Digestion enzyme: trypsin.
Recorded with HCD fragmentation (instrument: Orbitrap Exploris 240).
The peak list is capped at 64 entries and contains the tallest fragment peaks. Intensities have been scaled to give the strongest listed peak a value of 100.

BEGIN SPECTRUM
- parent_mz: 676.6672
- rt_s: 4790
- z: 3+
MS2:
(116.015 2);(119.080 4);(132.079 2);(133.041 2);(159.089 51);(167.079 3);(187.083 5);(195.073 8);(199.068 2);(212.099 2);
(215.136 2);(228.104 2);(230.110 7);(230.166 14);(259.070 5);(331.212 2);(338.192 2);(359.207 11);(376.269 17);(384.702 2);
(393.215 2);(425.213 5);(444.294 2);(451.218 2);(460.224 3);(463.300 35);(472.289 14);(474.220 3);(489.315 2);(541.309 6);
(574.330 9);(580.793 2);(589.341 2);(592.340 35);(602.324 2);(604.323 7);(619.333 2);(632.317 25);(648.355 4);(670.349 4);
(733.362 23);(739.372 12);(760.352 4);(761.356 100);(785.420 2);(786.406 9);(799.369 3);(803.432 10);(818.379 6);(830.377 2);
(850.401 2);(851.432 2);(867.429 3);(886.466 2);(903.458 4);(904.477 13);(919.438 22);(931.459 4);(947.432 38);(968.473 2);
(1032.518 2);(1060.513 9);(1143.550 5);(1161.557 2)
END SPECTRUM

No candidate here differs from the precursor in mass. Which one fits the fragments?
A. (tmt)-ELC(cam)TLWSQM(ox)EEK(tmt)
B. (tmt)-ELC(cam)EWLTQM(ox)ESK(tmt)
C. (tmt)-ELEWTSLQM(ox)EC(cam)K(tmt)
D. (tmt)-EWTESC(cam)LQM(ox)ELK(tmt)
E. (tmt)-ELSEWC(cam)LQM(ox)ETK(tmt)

Answer: B, (tmt)-ELC(cam)EWLTQM(ox)ESK(tmt). Match counts for b and y ions: 6 for A, 12 for B, 3 for C, 2 for D and 3 for E.

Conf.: firm
Peak labels: 133.041 imm(C(cam)); 159.089 imm(W); 212.099 int. TQ-18; 215.136 int. LT; 230.110 int. TQ; 230.166 cleaved tag; 331.212 a1; 359.207 b1; 376.269 y1; 425.213 y5-18^2; 444.294 a2; 463.300 y2; 472.289 b2; 574.330 y3-18; 592.340 y3; 604.323 a3; 632.317 b3; 733.362 a4; 739.372 y4; 761.356 b4; 803.432 y5-64; 850.401 y5-17; 867.429 y5; 904.477 y6-64; 919.438 a5; 947.432 b5; 968.473 y6; 1032.518 a6; 1060.513 b6; 1143.550 b7-18; 1161.557 b7